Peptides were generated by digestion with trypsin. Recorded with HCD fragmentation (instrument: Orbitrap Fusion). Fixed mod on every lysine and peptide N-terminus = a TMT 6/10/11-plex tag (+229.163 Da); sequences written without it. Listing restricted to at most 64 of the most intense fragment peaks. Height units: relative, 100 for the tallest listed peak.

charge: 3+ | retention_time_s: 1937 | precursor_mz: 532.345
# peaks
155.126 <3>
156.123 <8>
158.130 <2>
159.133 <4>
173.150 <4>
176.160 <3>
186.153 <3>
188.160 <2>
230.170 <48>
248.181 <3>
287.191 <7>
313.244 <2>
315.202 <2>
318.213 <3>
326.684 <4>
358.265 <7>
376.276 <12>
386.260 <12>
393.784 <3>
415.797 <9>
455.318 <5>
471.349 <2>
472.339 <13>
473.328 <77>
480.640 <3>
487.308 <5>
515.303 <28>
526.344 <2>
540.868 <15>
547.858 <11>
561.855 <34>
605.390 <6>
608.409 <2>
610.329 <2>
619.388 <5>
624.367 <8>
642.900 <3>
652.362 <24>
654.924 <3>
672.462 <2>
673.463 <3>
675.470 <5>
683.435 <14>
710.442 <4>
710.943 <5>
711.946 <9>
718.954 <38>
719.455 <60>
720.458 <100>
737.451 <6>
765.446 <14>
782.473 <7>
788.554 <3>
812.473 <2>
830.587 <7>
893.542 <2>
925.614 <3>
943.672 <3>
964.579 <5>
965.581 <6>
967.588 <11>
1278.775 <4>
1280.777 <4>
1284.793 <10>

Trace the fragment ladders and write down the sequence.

The neutral mass is 1594.013 Da for the 3+ precursor at m/z 532.345.

y series, C-terminal end first, starting from the mass of water plus a proton (19.018):
y1 376.276: +357.258 = K(+229.16)
y2 473.328: +97.052 = P
y3 830.587: +357.259 = K(+229.16)
y4 943.672: +113.085 = L/I
Step from the final y ion to the whole peptide (MH+): 651.35 = a gap, left open

b ions, from the N-terminus, starting at a proton (1.007):
b1 287.191: +286.184 = G with the terminal +229.16
b2 386.260: +99.069 = V
b3 515.303: +129.043 = E
b4 652.362: +137.059 = H
b5 765.446: +113.084 = L/I
(MH+ - H2O) less the final b ion: 811.56 = a gap, left open

The matching sequence is GVEHLKPK, which has a calculated mass of 1594.017 Da. The steps do not tell L from I, so the letters chosen there are not shown by the ladders.

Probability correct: 99%
Assignments:
230.170 intact tag
287.191 b1
326.684 b4^2+
358.265 a2
376.276 y1
386.260 b2
415.797 y3^2+
455.318 y2-18
472.339 y4^2+
473.328 y2
487.308 a3
515.303 b3
526.344 prec-18^3+
540.868 y5^2+
561.855 b6^2+
605.390 y6^2+
608.409 int. HLK
624.367 a4
652.362 b4
654.924 y7^2+
737.451 a5
765.446 b5
830.587 y3
943.672 y4